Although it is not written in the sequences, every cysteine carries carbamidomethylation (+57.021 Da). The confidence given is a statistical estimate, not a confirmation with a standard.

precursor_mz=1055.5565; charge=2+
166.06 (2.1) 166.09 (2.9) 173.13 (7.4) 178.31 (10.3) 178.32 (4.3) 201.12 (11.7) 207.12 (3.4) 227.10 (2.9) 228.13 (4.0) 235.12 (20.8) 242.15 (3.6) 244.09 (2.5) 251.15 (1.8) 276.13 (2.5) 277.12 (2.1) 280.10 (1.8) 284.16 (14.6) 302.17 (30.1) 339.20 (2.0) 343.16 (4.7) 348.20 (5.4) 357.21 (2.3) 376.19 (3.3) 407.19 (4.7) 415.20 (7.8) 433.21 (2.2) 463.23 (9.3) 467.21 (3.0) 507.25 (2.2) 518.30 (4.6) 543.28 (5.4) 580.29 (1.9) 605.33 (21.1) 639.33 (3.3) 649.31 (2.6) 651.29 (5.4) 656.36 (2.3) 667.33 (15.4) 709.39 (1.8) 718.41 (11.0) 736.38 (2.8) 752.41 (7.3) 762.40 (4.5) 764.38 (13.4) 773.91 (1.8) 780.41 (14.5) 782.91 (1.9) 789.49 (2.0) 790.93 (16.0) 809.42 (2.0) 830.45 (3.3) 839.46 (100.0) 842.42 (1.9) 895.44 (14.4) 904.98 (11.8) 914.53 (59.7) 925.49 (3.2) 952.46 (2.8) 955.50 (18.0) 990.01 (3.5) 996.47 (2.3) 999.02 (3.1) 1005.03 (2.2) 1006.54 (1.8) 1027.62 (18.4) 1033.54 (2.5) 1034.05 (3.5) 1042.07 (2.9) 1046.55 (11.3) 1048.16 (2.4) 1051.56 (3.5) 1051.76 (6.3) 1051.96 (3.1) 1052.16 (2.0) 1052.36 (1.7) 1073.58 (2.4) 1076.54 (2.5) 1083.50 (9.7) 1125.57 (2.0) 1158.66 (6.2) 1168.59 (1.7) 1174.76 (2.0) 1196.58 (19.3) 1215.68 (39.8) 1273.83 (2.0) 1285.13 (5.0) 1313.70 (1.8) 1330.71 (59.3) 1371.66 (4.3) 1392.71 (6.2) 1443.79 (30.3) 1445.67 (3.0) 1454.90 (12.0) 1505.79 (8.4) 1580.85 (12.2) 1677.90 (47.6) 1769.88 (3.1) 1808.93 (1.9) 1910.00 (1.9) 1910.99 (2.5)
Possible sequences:
1) TVTMPHIDGMLPVISTREL	99%
Calculated monoisotopic mass: 2109.0962 Da | Mass error: +1.0 ppm | Backbone bonds with an ion: 16 of 18 | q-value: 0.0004 | Protein match: FRAS1-related extracellular matrix protein 2 (FREM2, Q5SZK8) | Position in protein: 2543-2561 | Organism: Homo sapiens | Precursor neutral mass: 2109.098 Da | Stretches of unproven order: P12-V13, T16-R17
Assigned peaks: a2 = 173.13, b2 = 201.12, internal PH-CO = 207.12, internal PH = 235.12, internal HI = 251.15, b3-H2O = 284.16, b3 = 302.17, internal PHI = 348.20, b4-H2O = 415.20, b4 = 433.21, internal PHID = 463.23, internal TMPH = 467.21, y4 = 518.30, y5 = 605.33, a6 = 639.33, b6-H2O = 649.31, internal PHIDGM = 651.29, b6 = 667.33, y6 = 718.41, a7 = 752.41, b7-H2O = 762.40, b7 = 780.41, y14^2 = 790.93, y15-H2O^2 = 830.45, y15^2 = 839.46, b8 = 895.44, y16^2 = 904.98, y8 = 914.53, b17^2 = 925.49, b9 = 952.46, y17^2 = 955.50, b18^2 = 990.01, y18^2 = 1005.03, y9 = 1027.62, p-H2O^2 = 1046.55, b10 = 1083.50, y10 = 1158.66, a11 = 1168.59, b11 = 1196.58, y11 = 1215.68, y12 = 1330.71, b13 = 1392.71, y13 = 1443.79, b14 = 1505.79, y14 = 1580.85, y15 = 1677.90, y16 = 1808.93, y17 = 1910.00, y17 13C = 1910.99

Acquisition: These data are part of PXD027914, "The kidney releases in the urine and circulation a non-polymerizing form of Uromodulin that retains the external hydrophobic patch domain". This one is from Homo sapiens. Sample conditions: method: Orbitrap Fusion Lumos, chymotrypsin digest, EThcD. Proteolytic enzyme: chymotrypsin. Fragmentation by HCD.